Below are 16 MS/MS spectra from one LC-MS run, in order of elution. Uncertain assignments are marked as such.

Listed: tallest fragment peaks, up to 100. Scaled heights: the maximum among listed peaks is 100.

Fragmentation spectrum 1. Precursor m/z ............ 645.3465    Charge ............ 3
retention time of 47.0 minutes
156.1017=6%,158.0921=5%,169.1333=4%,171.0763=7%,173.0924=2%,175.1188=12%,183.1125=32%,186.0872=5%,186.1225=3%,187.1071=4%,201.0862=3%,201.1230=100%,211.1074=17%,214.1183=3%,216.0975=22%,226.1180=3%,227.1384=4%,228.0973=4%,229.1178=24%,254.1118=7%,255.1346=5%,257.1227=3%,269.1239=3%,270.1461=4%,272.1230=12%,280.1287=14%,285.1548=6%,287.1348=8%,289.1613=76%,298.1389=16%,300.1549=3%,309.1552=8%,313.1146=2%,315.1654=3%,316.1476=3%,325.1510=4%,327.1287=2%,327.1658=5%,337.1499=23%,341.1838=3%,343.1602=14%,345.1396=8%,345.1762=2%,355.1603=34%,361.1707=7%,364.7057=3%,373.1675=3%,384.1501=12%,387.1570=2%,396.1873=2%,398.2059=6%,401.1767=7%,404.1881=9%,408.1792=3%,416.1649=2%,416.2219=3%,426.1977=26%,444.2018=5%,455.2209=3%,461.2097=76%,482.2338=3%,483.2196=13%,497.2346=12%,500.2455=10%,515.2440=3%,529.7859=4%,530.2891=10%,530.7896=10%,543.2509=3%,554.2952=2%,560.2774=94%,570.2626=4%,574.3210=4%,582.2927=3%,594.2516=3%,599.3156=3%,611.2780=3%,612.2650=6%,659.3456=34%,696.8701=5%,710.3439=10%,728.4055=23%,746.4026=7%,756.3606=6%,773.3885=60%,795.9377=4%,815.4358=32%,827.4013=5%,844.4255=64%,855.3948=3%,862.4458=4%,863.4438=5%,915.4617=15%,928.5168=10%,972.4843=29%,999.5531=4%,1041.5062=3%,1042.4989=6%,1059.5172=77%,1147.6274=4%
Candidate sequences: unassigned

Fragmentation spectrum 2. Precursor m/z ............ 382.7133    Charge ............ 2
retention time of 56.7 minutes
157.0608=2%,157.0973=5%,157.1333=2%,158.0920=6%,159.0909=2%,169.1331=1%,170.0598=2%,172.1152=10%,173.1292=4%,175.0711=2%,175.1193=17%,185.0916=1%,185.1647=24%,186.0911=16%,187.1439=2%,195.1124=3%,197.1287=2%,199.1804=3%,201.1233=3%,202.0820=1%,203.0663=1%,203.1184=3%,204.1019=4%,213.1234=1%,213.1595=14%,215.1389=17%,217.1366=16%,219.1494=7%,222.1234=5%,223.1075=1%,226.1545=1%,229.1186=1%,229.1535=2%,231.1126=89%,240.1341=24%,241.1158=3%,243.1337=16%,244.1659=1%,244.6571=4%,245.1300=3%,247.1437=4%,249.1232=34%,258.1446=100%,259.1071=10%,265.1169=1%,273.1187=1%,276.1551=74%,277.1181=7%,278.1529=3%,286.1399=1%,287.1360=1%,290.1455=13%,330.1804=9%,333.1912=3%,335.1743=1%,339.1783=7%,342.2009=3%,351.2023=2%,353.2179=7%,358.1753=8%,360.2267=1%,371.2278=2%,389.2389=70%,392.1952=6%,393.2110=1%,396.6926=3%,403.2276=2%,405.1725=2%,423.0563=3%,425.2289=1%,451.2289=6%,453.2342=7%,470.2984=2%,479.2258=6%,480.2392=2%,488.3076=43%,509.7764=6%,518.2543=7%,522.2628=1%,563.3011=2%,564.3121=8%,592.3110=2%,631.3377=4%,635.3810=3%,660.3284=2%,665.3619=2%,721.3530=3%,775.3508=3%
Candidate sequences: unidentified

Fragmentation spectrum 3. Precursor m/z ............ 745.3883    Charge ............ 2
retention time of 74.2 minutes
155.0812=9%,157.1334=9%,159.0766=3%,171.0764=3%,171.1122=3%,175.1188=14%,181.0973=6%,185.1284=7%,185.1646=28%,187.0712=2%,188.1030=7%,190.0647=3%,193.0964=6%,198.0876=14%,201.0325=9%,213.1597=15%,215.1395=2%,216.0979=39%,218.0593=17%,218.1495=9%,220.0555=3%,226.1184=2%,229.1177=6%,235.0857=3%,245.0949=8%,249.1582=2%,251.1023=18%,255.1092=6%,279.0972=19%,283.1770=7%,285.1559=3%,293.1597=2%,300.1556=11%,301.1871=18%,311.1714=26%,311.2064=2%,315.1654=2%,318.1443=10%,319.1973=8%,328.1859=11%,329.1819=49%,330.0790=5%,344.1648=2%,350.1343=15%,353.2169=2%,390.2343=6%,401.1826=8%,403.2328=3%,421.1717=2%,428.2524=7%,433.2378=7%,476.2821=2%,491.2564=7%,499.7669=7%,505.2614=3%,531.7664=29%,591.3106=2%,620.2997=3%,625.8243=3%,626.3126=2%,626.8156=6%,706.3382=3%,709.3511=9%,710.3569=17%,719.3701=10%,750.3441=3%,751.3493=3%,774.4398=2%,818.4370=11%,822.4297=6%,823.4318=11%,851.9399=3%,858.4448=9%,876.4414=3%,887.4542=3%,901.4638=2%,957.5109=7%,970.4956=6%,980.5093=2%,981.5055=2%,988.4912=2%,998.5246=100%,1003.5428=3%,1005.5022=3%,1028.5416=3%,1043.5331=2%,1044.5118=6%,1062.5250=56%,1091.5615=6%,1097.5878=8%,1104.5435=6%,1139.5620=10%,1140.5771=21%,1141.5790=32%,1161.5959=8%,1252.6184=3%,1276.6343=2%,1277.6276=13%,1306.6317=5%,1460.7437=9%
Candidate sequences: unknown
Some peaks fit a peptide that may have been co-isolated: DYALAGGKPMKVEAVDDTTVR, charge 3, m/z 746.05; its peaks: y_1 175.1188, b_2 279.0972, b_3 350.1343, y_4 476.2821, y_5 591.3106, y_6 706.3382, y_8 876.4414, y_13 1460.7437

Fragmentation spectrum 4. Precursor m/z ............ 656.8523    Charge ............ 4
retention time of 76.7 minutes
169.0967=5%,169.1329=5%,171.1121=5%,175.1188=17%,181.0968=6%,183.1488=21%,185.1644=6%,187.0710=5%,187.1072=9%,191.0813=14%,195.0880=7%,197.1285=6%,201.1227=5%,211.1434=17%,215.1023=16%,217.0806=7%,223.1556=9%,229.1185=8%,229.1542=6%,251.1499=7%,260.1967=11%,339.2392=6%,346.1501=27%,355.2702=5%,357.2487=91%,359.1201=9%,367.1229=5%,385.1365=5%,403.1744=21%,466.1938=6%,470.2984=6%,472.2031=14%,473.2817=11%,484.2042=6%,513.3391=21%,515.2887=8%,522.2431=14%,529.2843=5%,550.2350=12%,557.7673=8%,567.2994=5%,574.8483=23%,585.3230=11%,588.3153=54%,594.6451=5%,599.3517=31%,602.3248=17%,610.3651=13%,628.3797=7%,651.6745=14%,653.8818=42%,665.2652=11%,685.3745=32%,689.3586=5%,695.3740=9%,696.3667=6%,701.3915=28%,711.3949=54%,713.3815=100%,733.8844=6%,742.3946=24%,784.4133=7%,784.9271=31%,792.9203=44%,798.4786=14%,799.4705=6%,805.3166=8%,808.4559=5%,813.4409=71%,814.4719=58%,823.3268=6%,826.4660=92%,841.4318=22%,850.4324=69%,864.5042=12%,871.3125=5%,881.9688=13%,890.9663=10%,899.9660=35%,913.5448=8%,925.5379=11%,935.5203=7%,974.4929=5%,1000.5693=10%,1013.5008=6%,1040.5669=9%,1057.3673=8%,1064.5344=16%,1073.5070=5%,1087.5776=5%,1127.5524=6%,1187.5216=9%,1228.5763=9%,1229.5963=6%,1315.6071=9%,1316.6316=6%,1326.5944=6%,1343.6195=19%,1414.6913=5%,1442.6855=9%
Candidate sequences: unidentified

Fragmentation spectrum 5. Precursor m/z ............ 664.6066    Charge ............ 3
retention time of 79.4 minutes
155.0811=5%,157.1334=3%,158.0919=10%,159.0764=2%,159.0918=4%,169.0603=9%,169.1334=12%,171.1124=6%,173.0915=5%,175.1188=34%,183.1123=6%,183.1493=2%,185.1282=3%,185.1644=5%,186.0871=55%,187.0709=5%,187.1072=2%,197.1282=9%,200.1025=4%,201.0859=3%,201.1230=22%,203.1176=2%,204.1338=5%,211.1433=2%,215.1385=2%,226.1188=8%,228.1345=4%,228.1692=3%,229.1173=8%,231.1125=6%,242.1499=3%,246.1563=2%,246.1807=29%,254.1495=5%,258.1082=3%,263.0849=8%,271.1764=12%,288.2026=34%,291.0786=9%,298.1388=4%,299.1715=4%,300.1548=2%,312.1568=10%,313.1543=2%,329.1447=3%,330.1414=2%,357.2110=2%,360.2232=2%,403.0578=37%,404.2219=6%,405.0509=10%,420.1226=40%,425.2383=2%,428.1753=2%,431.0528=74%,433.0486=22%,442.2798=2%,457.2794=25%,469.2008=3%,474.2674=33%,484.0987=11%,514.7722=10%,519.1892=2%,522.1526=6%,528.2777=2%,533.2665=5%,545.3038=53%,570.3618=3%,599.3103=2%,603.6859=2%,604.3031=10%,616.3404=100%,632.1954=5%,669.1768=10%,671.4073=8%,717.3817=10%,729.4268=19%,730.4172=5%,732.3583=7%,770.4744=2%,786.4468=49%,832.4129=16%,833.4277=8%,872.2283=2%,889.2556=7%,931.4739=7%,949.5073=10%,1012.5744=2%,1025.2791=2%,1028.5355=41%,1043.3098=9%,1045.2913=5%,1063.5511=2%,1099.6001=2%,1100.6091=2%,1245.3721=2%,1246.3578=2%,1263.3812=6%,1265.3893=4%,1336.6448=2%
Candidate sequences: not identified

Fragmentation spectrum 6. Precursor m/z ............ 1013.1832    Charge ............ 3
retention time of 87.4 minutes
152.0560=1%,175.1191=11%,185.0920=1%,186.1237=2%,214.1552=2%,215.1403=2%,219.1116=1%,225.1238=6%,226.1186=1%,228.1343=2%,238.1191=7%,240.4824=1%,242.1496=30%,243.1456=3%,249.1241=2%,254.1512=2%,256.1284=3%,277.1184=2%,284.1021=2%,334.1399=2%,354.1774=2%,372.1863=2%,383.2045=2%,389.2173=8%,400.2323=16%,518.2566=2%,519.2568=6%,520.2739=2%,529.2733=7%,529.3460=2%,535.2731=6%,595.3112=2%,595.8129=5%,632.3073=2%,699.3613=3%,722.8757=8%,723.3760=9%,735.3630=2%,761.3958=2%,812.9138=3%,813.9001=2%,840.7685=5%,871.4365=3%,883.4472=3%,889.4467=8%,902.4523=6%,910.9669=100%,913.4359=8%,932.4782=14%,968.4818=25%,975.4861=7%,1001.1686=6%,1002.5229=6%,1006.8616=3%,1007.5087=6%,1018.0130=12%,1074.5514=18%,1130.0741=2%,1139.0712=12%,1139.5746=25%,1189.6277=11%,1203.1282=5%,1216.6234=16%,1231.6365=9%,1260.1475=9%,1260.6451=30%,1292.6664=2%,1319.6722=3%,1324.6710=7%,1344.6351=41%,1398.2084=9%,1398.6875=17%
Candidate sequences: not identified

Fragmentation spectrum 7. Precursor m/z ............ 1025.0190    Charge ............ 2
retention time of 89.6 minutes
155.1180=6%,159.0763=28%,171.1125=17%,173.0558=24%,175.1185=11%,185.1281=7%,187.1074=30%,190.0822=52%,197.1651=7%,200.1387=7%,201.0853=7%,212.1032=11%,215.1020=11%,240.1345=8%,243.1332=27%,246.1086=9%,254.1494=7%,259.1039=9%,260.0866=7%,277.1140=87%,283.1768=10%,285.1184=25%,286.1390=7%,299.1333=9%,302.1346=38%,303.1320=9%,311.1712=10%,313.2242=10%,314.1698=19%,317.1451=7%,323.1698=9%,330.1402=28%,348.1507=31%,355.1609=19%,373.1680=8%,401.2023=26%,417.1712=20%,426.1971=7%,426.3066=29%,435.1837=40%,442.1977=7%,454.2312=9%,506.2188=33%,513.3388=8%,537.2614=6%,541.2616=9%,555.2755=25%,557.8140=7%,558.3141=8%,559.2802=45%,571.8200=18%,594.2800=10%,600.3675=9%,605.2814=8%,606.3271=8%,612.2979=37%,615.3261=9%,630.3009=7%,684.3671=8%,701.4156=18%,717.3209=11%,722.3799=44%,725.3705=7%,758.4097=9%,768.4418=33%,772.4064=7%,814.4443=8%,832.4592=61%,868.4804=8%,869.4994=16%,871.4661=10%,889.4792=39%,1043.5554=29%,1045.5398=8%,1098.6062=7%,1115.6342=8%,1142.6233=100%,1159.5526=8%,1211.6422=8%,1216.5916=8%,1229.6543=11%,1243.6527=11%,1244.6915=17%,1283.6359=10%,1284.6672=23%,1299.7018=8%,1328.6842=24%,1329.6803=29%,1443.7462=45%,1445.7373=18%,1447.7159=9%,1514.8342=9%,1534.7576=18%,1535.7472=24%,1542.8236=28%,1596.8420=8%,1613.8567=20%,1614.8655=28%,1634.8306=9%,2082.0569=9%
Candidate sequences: unknown
Some peaks fit a peptide that may have been co-isolated: KIALSSTMGPGVSVDVASASGN, charge 2, m/z 1024.52; its peaks: y_2 190.0822, y_3 277.1140, b_3 313.2242, y_4 348.1507, b_4 426.3066, y_5 435.1837, y_6 506.2188, b_5 513.3388, b_6 600.3675, b_7 701.4156, b_8 832.4592, b_9 889.4792, b_11 1043.5554, b_12 1142.6233, y_13 1159.5526, b_13 1229.6543, b_15 1443.7462, b_16 1542.8236, b_17 1613.8567

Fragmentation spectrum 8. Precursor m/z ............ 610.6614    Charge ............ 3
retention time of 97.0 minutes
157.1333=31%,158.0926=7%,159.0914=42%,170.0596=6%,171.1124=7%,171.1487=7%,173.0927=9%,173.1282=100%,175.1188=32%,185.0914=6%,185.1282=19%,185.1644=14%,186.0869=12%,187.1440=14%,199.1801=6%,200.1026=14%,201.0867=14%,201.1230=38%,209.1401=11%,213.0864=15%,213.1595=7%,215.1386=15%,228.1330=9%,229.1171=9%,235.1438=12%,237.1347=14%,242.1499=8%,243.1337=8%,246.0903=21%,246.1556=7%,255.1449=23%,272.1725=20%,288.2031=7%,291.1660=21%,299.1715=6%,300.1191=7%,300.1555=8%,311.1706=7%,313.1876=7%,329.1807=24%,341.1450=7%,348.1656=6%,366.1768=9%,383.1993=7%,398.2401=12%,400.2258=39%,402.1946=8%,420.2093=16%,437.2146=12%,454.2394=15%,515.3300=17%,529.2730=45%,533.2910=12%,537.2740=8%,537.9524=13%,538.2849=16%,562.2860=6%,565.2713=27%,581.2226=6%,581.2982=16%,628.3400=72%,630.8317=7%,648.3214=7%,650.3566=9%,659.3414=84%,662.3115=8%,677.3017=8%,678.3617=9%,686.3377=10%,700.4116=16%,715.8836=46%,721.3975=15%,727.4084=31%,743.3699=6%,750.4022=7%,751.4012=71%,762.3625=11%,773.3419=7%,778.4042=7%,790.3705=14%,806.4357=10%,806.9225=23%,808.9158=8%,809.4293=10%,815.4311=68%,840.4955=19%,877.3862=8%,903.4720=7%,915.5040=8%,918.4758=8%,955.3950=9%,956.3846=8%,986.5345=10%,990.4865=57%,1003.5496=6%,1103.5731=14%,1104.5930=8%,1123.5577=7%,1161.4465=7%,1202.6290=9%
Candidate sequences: unidentified
Some peaks fit a peptide that may have been co-isolated: ALASAHVAPYNQILASQGQGGLLR, charge 4, m/z 609.58; its peaks: y_1 175.1188, b_2 185.1282, y_2 288.2031, y_5 515.3300, y_7 700.4116, b_8 721.3975, y_9 915.5040, y_10 986.5345

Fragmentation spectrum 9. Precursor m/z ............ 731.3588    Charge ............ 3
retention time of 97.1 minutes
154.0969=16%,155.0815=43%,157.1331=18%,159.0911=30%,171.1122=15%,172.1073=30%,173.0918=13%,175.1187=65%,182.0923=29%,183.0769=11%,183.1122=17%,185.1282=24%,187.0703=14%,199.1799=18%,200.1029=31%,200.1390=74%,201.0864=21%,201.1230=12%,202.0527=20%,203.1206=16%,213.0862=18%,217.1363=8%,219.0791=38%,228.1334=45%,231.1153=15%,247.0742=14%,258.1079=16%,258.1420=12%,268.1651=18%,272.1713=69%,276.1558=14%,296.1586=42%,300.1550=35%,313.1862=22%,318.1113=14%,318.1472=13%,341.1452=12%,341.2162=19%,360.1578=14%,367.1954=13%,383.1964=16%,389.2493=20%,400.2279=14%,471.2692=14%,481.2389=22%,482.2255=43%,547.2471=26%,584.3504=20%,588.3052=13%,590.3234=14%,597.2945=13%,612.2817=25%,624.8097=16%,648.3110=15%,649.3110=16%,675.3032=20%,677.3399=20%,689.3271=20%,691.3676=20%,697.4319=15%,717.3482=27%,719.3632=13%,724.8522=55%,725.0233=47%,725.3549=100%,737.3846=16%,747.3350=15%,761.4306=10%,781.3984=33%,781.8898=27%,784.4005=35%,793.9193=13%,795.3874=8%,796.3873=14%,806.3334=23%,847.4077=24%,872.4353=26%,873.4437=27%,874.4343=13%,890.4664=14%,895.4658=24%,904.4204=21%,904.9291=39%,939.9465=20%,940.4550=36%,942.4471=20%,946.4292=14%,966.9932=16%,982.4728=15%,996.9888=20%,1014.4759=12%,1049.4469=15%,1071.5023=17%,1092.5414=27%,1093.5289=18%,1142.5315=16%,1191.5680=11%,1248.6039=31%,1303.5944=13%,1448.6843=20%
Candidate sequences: no peptide assigned

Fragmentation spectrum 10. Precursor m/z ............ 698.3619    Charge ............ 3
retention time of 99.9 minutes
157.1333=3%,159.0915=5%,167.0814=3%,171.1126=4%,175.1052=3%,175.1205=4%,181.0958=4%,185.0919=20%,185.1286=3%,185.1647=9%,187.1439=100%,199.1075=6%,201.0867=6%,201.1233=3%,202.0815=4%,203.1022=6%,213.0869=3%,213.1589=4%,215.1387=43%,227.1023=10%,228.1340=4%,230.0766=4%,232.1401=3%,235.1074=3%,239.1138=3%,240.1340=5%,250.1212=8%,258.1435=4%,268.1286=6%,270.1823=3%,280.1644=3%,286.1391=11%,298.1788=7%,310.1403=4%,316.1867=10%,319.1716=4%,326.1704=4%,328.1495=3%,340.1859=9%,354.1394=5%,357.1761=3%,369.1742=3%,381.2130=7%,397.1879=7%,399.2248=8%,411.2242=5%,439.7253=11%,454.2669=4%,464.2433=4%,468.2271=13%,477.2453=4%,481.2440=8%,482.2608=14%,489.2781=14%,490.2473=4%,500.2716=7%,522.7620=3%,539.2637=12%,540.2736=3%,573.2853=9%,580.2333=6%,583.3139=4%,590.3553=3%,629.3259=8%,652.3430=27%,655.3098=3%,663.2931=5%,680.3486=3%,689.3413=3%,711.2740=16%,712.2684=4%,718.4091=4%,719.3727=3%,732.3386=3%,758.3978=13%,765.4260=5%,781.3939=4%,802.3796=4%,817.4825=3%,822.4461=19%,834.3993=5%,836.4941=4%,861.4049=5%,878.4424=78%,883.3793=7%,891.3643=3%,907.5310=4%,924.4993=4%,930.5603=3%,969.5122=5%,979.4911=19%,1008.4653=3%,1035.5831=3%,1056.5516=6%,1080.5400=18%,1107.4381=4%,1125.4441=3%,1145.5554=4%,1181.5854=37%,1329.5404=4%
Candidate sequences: no confident match
Some peaks fit a peptide that may have been co-isolated: HTDPEMPTESFGLYGLSGR, charge 3, m/z 698.66; its peaks: y_1 175.1205, y_2 232.1401, b_2 239.1138, y_3 319.1716, b_3 354.1394, y_5 489.2781, b_5 580.2333, y_6 652.3430, b_6 711.2740, y_7 765.4260, y_8 822.4461, y_9 969.5122, y_10 1056.5516, b_10 1125.4441, b_12 1329.5404

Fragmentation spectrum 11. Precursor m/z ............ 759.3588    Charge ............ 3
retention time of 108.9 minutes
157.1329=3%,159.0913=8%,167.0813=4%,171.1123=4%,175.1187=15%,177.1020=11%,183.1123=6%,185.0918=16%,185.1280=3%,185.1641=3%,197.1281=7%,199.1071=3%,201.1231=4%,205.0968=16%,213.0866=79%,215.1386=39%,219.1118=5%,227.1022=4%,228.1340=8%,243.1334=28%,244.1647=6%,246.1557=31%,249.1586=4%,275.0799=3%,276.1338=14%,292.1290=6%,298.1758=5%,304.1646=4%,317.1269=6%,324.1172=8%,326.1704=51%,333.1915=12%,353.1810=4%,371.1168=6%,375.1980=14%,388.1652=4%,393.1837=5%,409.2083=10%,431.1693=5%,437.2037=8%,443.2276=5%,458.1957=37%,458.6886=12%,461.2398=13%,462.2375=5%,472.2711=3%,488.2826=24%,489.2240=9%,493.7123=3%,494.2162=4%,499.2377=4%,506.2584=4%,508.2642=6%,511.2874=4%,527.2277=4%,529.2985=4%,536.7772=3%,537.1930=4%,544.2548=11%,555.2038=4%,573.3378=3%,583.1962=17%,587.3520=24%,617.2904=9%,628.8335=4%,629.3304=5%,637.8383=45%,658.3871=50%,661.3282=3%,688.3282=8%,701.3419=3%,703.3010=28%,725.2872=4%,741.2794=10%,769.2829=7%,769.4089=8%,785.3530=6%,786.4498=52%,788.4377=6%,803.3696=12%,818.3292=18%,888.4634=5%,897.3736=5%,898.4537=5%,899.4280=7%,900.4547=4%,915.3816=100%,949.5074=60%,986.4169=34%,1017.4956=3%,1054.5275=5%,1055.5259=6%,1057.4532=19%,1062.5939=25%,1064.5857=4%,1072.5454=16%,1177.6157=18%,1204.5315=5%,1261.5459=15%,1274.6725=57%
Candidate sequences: not identified
Some peaks fit a peptide that may have been co-isolated: IEPDLYQAVLEAR, charge 2, m/z 758.90; its peaks: y_1 175.1187, b_2 243.1334, y_2 246.1557, y_3 375.1980, y_4 488.2826, y_5 587.3520, y_6 658.3871, y_7 786.4498, y_8 949.5074, y_9 1062.5939, y_10 1177.6157, y_11 1274.6725

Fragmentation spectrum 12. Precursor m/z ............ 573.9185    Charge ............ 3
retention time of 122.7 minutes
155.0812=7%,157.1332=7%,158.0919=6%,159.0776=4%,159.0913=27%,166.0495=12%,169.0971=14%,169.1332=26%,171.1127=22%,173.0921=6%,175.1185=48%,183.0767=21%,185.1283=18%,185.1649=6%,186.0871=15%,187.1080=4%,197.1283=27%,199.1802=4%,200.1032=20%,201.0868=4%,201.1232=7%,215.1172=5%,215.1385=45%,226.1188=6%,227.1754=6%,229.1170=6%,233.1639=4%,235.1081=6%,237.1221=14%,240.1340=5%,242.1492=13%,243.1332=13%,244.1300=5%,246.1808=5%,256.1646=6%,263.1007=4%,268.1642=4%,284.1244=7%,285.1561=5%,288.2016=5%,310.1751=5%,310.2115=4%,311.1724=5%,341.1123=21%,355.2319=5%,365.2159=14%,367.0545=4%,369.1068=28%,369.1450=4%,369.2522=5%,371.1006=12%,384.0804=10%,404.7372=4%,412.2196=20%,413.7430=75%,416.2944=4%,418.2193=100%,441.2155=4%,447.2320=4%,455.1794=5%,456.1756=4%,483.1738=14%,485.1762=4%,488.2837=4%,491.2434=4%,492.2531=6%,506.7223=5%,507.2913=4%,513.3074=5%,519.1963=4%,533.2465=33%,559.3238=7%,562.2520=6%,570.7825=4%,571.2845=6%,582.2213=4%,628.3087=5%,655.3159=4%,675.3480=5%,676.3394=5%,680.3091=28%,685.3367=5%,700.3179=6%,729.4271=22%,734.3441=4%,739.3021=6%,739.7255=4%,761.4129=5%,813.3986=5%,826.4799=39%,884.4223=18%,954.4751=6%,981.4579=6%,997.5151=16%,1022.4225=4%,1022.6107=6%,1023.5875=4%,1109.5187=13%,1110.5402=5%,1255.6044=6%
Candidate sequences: no confident match

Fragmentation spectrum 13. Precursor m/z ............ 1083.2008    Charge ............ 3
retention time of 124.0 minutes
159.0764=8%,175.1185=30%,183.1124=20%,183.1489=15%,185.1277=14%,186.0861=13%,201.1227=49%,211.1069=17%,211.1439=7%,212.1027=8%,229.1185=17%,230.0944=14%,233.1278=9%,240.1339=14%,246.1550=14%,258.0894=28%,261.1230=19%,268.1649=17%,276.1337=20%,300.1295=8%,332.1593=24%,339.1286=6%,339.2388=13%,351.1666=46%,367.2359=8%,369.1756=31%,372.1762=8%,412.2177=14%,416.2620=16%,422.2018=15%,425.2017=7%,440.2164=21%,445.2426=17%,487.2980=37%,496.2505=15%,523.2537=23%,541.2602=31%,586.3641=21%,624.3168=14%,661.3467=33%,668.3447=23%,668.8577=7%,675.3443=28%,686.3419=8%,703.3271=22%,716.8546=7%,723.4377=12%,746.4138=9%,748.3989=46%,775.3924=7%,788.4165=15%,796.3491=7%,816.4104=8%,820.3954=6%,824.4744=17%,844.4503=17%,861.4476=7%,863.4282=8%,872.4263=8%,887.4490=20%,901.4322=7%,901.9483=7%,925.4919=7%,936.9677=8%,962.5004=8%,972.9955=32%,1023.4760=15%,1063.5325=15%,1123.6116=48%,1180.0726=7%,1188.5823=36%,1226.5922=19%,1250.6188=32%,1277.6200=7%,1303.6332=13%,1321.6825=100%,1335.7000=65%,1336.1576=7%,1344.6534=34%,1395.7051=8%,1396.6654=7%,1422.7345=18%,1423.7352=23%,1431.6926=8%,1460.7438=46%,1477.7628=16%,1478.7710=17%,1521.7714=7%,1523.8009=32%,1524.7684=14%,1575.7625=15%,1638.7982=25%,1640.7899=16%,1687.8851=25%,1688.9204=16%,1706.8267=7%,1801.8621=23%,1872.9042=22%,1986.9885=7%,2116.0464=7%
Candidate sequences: unknown
Some peaks fit a peptide that may have been co-isolated: EVGTATPYALEELAYDTSPDGELTHVAAVAR, charge 3, m/z 1082.86; its peaks: y_1 175.1185, b_2 229.1185, y_2 246.1550, y_4 416.2620, y_5 487.2980, y_6 586.3641, y_8 824.4744, y_13 1335.7000, y_14 1422.7345, y_16 1638.7982, y_17 1801.8621, y_18 1872.9042

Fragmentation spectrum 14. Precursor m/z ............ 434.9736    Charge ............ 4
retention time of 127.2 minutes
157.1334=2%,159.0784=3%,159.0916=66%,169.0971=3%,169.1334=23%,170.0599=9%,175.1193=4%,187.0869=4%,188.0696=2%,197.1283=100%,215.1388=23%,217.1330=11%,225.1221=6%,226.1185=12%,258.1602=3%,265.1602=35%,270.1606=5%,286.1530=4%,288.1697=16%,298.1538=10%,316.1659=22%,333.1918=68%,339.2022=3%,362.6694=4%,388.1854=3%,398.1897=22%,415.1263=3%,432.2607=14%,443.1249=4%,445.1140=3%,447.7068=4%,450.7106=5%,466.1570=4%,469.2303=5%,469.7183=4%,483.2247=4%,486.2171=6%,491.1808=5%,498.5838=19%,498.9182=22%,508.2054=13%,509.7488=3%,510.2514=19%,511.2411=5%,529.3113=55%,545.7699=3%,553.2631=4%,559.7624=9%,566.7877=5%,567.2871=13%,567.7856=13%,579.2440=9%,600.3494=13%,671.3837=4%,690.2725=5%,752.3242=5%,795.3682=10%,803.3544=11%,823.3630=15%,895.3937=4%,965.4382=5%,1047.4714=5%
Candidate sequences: no peptide assigned

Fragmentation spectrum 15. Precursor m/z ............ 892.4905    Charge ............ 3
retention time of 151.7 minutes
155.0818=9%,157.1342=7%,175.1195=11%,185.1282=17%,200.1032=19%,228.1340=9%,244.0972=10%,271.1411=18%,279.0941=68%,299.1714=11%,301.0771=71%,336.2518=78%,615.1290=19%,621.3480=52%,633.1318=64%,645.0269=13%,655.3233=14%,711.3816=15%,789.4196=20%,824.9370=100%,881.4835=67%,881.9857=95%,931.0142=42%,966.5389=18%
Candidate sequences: unknown

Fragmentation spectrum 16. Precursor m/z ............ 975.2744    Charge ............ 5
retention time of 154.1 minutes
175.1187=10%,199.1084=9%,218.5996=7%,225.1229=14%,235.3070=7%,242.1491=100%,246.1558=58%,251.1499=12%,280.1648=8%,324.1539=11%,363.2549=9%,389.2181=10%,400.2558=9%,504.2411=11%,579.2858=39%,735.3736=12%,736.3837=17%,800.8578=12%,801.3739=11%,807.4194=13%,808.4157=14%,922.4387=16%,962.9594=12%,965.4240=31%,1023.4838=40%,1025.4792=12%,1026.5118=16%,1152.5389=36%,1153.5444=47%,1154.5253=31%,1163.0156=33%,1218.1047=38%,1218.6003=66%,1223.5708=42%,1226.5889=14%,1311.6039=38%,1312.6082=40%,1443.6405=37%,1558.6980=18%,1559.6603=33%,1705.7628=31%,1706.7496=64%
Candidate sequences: no confident match

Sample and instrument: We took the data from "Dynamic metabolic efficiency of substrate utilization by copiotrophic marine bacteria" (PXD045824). Species listed for the study: Alteromonas macleodii and Ruegeria pomeroyi DSS-3. Protein extracts, tryptic digest; trap and C18 Reprosil-Gold nanoLC column, 190 min formic acid/acetonitrile gradient; Orbitrap Fusion, orbitrap MS1 at 240000 resolution, data-dependent ion-trap MS/MS, label-free. Sample conditions: strain: DSS-3; material: cells; medium: acetate. The protein sample was treated with trypsin for digestion. Source instrument: Orbitrap Fusion.